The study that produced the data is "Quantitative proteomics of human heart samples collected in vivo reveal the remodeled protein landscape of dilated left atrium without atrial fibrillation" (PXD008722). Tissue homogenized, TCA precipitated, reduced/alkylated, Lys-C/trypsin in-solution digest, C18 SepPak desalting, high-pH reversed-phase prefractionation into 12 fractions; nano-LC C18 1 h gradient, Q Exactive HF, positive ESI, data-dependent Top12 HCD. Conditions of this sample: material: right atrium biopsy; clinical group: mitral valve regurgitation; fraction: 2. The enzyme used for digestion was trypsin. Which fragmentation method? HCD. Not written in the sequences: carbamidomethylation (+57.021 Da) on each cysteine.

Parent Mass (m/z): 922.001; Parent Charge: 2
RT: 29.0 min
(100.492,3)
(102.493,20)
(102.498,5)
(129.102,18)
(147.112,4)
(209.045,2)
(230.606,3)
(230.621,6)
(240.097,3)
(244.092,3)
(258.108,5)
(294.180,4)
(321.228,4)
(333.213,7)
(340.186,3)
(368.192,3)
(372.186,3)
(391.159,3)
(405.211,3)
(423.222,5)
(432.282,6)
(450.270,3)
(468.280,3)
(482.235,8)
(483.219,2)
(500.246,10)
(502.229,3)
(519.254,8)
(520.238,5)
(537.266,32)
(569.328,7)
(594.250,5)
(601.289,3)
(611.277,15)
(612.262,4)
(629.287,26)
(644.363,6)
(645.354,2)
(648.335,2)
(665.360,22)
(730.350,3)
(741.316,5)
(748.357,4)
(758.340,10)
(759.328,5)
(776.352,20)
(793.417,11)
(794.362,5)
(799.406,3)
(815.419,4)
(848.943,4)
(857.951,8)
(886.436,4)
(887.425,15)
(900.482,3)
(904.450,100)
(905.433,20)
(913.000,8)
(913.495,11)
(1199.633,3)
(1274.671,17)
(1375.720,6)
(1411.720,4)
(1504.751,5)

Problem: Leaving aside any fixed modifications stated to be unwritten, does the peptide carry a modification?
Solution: Negative.

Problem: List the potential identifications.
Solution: KPLETPSFKGNPDVSVK
Estimated confidence: almost certain

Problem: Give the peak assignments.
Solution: 129.102 -> y1-H2O, 1274.671 -> y12, 913.495 -> precursor-NH3 2+, 913.000 -> precursor-H2O 2+, 857.951 -> y16 2+, 569.328 -> b5, 333.213 -> y3, 1375.720 -> y13, 644.363 -> y6, 432.282 -> y4, 1504.751 -> y14, 848.943 -> b16 2+, 147.112 -> y1, 1411.720 -> b13, 815.419 -> y8, 321.228 -> b3-H2O, 1199.633 -> b11, 900.482 -> b8, 468.280 -> b4, 340.186 -> int(PLE), 799.406 -> b15 2+, 450.270 -> b4-H2O

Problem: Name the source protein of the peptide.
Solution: Xin actin-binding repeat-containing protein 1 (XIRP1, Q702N8), residues 1681 to 1697.

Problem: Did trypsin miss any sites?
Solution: 1, C-terminal to K9.

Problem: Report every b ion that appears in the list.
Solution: b4, b5, b8, b11, b13, b15 and b16.